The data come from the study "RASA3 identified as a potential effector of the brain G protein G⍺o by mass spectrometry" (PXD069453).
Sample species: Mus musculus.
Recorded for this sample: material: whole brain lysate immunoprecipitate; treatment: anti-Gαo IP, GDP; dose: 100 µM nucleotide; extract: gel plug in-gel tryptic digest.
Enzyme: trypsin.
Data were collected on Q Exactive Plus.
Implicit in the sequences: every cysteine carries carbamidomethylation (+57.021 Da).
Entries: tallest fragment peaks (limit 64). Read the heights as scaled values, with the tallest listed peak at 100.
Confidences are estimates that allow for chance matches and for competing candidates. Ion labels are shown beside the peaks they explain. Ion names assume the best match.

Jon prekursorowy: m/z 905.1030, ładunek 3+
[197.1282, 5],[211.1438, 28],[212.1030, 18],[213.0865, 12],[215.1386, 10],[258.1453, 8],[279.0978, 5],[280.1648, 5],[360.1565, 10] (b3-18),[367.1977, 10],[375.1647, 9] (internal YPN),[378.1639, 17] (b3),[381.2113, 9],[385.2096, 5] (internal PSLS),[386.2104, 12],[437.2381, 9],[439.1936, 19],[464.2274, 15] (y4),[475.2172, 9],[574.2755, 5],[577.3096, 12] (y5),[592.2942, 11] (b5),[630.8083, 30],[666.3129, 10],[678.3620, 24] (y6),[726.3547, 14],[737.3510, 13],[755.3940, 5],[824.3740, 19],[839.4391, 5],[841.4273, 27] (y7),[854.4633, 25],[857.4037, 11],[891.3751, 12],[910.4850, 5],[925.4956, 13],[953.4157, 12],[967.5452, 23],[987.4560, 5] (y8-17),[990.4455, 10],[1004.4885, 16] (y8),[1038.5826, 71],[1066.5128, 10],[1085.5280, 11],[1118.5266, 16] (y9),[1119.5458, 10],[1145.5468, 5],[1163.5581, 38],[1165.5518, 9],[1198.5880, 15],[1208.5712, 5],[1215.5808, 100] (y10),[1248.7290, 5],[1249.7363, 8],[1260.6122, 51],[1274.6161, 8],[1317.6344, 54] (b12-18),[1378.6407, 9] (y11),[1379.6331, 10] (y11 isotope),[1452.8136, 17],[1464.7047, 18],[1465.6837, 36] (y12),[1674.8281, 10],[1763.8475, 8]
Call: VDYLTPDFPSLSYPNYYTLMTGR
How sure: 99%
Modifications: none
Chemical formula: C126H181N27O38S
Calculated monoisotopic mass: 2712.2782 Da
Error: +3.3 ppm
Bonds covered: 11 of 22
From protein: Glycerophosphocholine cholinephosphodiesterase ENPP6 (Enpp6, Q8BGN3)
Protein's organism: Mus musculus
Precursor neutral mass: 2712.287 Da
Order taken from the database: V1-Y3, L4-T5, P6-L11, M20-R23
Probably mixed in: KPLDDTLALAPLFGPPLESAFDEQK (3+, m/z 904.81): y7 824.37, b8 854.46, y8 953.42, b9 967.55, b10 1038.58, y10 1163.56, y11 1260.61, b14 1452.81, y13 1464.70, y15 1674.83